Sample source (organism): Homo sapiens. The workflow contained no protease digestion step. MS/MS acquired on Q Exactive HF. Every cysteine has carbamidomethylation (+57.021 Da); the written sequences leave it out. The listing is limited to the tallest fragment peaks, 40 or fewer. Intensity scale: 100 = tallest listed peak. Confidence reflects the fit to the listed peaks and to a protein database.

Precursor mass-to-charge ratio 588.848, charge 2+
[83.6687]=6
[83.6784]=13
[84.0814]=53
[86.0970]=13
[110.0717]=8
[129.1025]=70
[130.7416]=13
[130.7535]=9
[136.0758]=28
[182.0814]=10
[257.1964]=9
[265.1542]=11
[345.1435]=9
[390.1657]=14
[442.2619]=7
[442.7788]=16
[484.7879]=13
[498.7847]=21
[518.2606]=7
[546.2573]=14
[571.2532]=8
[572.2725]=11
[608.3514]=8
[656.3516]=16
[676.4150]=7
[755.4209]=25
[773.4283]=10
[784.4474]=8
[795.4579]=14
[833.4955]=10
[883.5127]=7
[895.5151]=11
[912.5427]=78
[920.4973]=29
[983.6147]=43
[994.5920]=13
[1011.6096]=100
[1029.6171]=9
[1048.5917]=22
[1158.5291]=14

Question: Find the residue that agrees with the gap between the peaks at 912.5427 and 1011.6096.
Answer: Observed 99.0669, residue mass 99.0684, matched to valine (V).

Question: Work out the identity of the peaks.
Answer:
y(2) 265.1542
y(7) 773.4283
y(8) 920.4973
y(9) 1048.5917
b(2) 257.1964
b(6) 676.4150
b(8) 912.5427
b(9) 1011.6096
y(7)-H2O 755.4209
b(7)-H2O 795.4579
b(8)-NH3 895.5151
a(9) 983.6147
immonium K-NH3 84.0814
immonium H 110.0717

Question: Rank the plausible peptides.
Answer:
1. KKFSGKHVVF (confidence 0.99)

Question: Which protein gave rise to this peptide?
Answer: Small ribosomal subunit protein eS7 (RPS7, P62081), residues 85 to 94.

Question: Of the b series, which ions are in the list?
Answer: b2, b6, b8 and b9.